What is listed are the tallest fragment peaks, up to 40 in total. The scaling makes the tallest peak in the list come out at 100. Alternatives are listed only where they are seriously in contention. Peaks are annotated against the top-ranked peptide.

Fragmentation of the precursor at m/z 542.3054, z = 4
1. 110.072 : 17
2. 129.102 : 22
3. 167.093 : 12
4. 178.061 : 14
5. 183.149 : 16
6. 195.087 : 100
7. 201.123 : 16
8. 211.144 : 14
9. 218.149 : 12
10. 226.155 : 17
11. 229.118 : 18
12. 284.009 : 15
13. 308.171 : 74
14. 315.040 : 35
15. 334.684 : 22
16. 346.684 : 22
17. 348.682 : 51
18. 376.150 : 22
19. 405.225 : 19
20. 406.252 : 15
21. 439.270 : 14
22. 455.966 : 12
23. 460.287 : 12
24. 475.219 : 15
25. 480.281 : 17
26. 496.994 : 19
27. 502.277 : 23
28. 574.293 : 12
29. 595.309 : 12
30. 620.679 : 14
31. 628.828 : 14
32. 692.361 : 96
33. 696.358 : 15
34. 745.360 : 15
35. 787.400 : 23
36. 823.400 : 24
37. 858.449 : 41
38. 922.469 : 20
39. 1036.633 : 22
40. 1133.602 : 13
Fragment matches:
- immonium H, 110.072
- y1-H2O, 129.102
- a2, 167.093
- IP-CO internal, 183.149
- b2, 195.087
- y2-NH3, 201.123
- IP internal, 211.144
- y2, 218.149
- PK internal, 226.155
- b3, 308.171
- y6(2+), 346.684
- b7(2+), 348.682
- PDY internal, 376.150
- b4, 405.225
- PDYV internal, 475.219
- y4, 480.281
- b5, 502.277
- y5, 595.309
- y6, 692.361
- b7, 696.358
- y7, 823.400
- y8, 922.469
Proposed peptides:
* GHIPPGHIPKPIVMPDYVAK: very high
PTMs: none
Matched intensity: 66%
Backbone bonds with an ion: 11 of 19
From protein: MARVEL domain-containing protein 2 (MARVELD2, Q8N4S9)
Measured neutral mass: 2165.192 Da
Order not shown by the fragments: G1-H2, G6-H7, I8-I12, Y17-V18, A19-K20

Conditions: The sample was prepared from Homo sapiens. Fragmentation | HCD.